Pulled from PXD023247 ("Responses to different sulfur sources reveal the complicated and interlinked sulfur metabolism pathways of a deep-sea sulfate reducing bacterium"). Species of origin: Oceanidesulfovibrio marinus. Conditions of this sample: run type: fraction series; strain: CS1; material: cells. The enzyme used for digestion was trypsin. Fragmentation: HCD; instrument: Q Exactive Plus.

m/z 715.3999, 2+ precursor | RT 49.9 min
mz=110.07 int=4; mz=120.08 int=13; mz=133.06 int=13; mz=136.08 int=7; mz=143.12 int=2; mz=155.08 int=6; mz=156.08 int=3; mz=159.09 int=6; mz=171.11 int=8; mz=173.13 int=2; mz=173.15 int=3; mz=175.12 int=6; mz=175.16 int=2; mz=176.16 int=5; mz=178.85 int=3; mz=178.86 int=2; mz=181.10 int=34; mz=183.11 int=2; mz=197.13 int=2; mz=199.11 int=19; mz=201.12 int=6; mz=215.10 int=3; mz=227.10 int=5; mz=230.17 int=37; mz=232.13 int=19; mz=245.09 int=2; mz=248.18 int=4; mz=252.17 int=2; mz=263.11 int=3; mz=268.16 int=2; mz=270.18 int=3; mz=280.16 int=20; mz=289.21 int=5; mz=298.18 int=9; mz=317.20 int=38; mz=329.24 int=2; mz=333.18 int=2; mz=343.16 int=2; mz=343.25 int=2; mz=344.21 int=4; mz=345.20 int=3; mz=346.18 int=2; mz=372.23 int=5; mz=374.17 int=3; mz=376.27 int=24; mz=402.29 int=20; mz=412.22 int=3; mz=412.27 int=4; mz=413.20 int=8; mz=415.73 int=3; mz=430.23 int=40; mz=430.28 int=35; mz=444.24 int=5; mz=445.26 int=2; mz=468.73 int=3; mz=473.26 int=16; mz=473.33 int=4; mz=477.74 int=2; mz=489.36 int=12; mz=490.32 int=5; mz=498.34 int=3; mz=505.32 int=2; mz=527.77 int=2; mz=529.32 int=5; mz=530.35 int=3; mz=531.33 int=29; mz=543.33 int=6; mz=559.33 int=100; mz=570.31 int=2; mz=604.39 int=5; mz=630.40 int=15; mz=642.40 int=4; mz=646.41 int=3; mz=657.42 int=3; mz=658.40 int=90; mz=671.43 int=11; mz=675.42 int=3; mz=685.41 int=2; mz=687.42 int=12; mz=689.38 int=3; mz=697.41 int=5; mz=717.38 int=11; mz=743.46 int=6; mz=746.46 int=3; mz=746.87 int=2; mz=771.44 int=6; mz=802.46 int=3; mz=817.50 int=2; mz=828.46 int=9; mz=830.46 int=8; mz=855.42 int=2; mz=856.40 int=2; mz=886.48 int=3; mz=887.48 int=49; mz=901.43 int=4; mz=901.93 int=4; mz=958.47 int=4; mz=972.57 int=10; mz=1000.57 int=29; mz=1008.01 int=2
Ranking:
1) (tmt)-NEPFIGIPTVN, almost certain, 99%
Modifications: a TMT 6/10/11-plex tag on the N-terminus; Formula: C63[13C]4H105N14[15N]O19; Monoisotopic mass: 1428.7816 Da; Error: +2.6 ppm; Matched intensity: 32%; Bond coverage: 10 of 10; Organism: Oceanidesulfovibrio marinus; Observed mass: 1428.785 Da; Order not fixed by the main ion series: none
Annotation: 120.08 -> Imm-F | 133.06 -> y_1 | 215.10 -> y_2-NH3 | 230.17 -> intact tag | 232.13 -> y_2 | 268.16 -> internal GIP | 280.16 -> internal PTV-H2O | 298.18 -> internal PTV | 333.18 -> y_3 | 344.21 -> b_1 | 374.17 -> internal EPF | 412.22 -> y_4-H2O | 413.20 -> y_4-NH3 | 430.23 -> y_4 | 445.26 -> a_2 | 473.26 -> b_2 | 570.31 -> b_3 | 689.38 -> a_4 | 717.38 -> b_4 | 802.46 -> a_5 | 830.46 -> b_5 | 887.48 -> b_6 | 972.57 -> a_7 | 1000.57 -> b_7